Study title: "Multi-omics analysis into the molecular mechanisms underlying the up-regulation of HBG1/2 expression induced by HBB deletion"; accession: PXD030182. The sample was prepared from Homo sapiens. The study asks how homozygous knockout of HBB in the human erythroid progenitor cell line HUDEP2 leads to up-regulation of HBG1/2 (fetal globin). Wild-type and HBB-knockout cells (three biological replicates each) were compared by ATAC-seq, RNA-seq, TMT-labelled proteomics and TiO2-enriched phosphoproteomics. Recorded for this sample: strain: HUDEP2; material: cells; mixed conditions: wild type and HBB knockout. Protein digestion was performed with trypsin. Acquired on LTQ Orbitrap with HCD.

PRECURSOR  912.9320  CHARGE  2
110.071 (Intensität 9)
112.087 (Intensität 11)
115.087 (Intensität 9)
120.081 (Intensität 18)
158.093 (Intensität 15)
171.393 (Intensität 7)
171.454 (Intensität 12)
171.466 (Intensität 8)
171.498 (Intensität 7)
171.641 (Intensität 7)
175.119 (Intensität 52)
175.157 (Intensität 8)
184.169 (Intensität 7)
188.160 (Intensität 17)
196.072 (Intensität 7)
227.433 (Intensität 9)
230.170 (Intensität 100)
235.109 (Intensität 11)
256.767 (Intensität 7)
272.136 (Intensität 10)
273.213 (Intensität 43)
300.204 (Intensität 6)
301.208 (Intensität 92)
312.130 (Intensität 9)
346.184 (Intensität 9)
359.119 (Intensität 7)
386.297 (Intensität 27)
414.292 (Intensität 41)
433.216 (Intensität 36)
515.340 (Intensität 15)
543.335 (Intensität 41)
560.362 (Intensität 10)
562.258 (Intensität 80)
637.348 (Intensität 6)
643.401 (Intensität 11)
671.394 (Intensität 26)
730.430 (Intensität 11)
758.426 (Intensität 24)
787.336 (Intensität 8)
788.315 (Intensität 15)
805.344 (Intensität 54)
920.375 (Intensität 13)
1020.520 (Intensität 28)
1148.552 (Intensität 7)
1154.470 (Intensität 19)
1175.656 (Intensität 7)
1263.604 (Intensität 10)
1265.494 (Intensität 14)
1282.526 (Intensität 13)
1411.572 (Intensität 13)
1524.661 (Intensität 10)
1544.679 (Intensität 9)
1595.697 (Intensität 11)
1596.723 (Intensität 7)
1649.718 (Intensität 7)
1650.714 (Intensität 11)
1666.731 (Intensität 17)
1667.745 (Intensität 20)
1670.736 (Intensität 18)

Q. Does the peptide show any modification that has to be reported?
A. Yes; a TMT 6/10/11-plex tag on the N-terminus.

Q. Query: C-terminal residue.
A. Arginine, i.e. R.

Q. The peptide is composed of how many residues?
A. Number of residues: 14.

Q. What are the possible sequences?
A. [TMT6plex]-AIEQSFDQDESGNR
ID confidence: near certain, 99%

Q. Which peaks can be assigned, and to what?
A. 112.087 = R-NH3 immonium, 120.081 = F immonium, 158.093 = y1-NH3, 175.119 = y1, 230.170 = intact tag, 235.109 = internal SF, 272.136 = y2-NH3, 273.213 = a1, 301.208 = b1, 346.184 = y3, 359.119 = internal DQD, 386.297 = a2, 414.292 = b2, 433.216 = y4, 515.340 = a3, 543.335 = b3, 562.258 = y5, 643.401 = a4, 671.394 = b4, 730.430 = a5, 758.426 = b5, 787.336 = y7-H2O, 788.315 = y7-NH3, 805.344 = y7, 920.375 = y8, 1020.520 = b7, 1154.470 = y10, 1263.604 = b9, 1265.494 = y11-NH3, 1282.526 = y11, 1411.572 = y12, 1524.661 = y13

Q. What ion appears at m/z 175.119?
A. m/z 175.119 is labelled y1, which refers to the last residue (R), charge 1+.

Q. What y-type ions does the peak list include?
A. y1, y3, y4, y5, y7, y8, y10, y11, y12 and y13.

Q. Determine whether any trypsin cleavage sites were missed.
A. No.